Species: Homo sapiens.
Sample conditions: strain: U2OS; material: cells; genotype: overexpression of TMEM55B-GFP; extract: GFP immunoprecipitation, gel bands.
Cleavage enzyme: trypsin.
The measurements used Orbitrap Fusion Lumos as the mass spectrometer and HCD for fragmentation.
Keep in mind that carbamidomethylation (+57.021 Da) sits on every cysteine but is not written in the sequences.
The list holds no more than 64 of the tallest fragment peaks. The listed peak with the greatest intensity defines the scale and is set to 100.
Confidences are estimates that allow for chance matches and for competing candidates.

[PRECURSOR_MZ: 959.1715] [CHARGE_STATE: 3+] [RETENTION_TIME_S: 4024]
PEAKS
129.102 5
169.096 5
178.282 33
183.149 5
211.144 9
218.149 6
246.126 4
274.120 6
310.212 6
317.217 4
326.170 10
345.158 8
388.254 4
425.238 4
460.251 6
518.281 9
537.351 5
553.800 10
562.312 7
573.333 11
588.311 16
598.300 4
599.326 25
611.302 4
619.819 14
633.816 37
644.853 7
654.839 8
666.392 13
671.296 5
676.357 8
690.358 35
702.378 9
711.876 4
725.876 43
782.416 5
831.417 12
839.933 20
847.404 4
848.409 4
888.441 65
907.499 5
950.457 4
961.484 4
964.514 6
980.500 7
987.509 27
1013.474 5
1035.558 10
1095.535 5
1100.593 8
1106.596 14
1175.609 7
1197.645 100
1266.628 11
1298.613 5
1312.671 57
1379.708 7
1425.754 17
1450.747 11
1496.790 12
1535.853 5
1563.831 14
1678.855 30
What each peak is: 218.15 is y2 | 317.22 is y3 | 388.25 is y4 | 573.33 is y7 | 702.38 is y8 | 831.42 is y9 | 888.44 is y10 | 987.51 is y11 | 1100.59 is y12 | 1197.65 is y13 | 599.33 is y13^2 | 1312.67 is y14 | 1425.75 is y15 | 1496.79 is y16 | 169.10 is b2 | 537.35 is b5 | 666.39 is b6 | 907.50 is b9 | 1035.56 is b10 | 518.28 is b10^2 | 1106.60 is b11 | 553.80 is b11^2 | 1266.63 is b12 | 633.82 is b12^2 | 1379.71 is b13 | 690.36 is b13^2 | 1450.75 is b14 | 725.88 is b14^2 | 1563.83 is b15 | 782.42 is b15^2 | 1678.86 is b16 | 839.93 is b16^2 | 129.10 is y1-18 | 183.15 is internal PL-28 | 211.14 is internal PL | 246.13 is internal CL-28 | 274.12 is internal CL | 310.21 is internal PLV | 326.17 is internal IDP | 345.16 is internal ACL | 425.24 is internal DPLV
Peptide: APLVREPGSQACLAIDPLVGEEGGAAVAK
Confidence: 99%
Could also be: none in contention
Modified residues: only the fixed ones
Formula: C124H207N35O41S
Calculated mass: 2874.4909 Da
Precursor mass error: +0.6 ppm
Bond coverage: 20 of 28
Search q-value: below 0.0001
Protein match: Interleukin-17 receptor A (IL17RA, Q96F46)
Protein positions: 621-649